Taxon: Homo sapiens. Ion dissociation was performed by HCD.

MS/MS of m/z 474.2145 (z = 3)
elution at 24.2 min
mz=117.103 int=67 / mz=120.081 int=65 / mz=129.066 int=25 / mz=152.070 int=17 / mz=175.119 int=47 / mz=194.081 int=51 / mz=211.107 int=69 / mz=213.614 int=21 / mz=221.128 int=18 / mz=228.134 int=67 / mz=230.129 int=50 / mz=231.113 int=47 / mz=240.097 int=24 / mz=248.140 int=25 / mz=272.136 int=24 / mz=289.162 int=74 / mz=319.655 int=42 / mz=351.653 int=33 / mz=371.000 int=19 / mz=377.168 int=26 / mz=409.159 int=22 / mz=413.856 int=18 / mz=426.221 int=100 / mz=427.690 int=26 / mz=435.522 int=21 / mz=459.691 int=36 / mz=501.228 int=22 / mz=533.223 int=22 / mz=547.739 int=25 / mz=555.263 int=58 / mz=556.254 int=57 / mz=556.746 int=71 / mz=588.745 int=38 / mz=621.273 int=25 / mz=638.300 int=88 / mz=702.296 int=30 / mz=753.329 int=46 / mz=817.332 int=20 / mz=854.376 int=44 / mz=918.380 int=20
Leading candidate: VQQFTDM[Oxidation]EHNR (prob. 99%)
Modifications: oxidation on M7
Chemical formula: C58H89N19O21S
Error: +1.1 ppm
Explained intensity: 62%
Cleavages seen: 9 of 10
Fragment matches:
mz=117.103 int=67 [?] / mz=120.081 int=65 [F immonium] / mz=129.066 int=25 [?] / mz=152.070 int=17 [?] / mz=175.119 int=47 [y1] / mz=194.081 int=51 [?] / mz=211.107 int=69 [b2-NH3] / mz=213.614 int=21 [y3++] / mz=221.128 int=18 [?] / mz=228.134 int=67 [b2] / mz=230.129 int=50 [?] / mz=231.113 int=47 [?] / mz=240.097 int=24 [?] / mz=248.140 int=25 [?] / mz=272.136 int=24 [y2-NH3] / mz=289.162 int=74 [y2] / mz=319.655 int=42 [y5-CH4SO++] / mz=351.653 int=33 [y5++] / mz=371.000 int=19 [?] / mz=377.168 int=26 [?] / mz=409.159 int=22 [?] / mz=413.856 int=18 [?] / mz=426.221 int=100 [y3] / mz=427.690 int=26 [y7-CH4SO++] / mz=435.522 int=21 [?] / mz=459.691 int=36 [y7++] / mz=501.228 int=22 [y8-CH4SO++] / mz=533.223 int=22 [y8++] / mz=547.739 int=25 [?] / mz=555.263 int=58 [y4] / mz=556.254 int=57 [?] / mz=556.746 int=71 [?] / mz=588.745 int=38 [y9-NH3++] / mz=621.273 int=25 [?] / mz=638.300 int=88 [y5-CH4SO] / mz=702.296 int=30 [y5] / mz=753.329 int=46 [y6-CH4SO] / mz=817.332 int=20 [y6] / mz=854.376 int=44 [y7-CH4SO] / mz=918.380 int=20 [y7]